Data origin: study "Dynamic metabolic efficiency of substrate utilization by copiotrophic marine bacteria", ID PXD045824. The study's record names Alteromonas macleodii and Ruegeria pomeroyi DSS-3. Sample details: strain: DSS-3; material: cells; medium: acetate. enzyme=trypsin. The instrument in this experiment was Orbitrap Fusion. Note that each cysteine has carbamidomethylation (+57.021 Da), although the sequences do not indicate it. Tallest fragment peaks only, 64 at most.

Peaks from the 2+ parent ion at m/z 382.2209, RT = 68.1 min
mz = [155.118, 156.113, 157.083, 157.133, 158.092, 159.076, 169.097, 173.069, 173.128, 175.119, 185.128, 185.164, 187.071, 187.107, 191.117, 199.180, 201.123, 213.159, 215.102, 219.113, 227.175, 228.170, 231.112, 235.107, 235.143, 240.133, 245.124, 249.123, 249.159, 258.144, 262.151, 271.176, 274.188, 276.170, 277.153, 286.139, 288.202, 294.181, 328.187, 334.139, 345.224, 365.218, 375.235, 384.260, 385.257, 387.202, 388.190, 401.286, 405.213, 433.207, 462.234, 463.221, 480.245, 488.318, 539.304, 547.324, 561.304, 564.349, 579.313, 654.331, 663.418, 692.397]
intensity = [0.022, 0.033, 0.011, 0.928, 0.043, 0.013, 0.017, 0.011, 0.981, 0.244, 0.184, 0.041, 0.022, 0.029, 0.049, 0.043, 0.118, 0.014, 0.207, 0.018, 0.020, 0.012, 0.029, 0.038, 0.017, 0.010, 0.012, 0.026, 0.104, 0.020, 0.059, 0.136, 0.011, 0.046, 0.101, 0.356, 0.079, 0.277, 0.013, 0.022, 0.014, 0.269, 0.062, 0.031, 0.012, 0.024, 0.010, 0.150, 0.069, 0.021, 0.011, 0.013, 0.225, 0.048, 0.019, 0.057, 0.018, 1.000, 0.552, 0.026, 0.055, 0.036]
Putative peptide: AIVDAFK
Certainty: high, 99%
Competing matches: none found
Modifications: none | Formula: C36H58N8O10 | Precursor error: -0.4 ppm | Matched intensity: 43% | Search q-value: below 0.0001 | From protein: Bacterial extracellular solute-binding protein, family 7 (SPO3665, Q5LM98) | Residues: 316-322
Matched peaks:
  157.133 a2
  185.128 b2
  276.170 y2-H2O
  277.153 y2-NH3
  286.139 int. VDA
  294.181 y2
  328.187 int. IVD
  334.139 int. DAF
  365.218 y3
  433.207 int. VDAF
  462.234 y4-H2O
  463.221 y4-NH3
  480.245 y4
  561.304 y5-H2O
  579.313 y5
  692.397 y6